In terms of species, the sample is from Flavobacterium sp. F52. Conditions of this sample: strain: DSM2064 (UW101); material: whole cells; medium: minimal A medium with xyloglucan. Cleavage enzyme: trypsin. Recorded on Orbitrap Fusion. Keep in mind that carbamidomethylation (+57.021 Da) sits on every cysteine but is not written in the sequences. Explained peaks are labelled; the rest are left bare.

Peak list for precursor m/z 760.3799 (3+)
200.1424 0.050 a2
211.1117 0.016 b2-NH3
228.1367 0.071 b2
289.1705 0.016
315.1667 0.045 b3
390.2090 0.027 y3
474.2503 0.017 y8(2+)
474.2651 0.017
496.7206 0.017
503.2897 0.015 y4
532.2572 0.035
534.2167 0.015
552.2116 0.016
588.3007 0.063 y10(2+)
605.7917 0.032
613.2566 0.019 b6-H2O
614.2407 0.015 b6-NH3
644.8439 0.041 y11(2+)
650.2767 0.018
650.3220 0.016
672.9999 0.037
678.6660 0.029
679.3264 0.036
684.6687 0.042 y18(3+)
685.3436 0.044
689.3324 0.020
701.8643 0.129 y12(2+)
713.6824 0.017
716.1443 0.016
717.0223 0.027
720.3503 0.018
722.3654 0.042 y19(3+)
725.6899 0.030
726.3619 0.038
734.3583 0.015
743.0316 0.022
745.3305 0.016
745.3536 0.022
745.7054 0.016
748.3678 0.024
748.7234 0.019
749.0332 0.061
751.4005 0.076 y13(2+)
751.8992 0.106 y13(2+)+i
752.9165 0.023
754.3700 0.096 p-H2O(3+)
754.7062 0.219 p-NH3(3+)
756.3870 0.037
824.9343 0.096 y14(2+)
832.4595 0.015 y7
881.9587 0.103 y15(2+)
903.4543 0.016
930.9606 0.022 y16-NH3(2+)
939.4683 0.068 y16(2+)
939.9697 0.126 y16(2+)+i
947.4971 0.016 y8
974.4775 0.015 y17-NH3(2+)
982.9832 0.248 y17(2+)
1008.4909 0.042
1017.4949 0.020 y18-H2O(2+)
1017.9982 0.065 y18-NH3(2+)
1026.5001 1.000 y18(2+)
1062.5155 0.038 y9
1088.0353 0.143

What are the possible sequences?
{"NLSSDNFVNLLDDSNKLTNR": "99%"}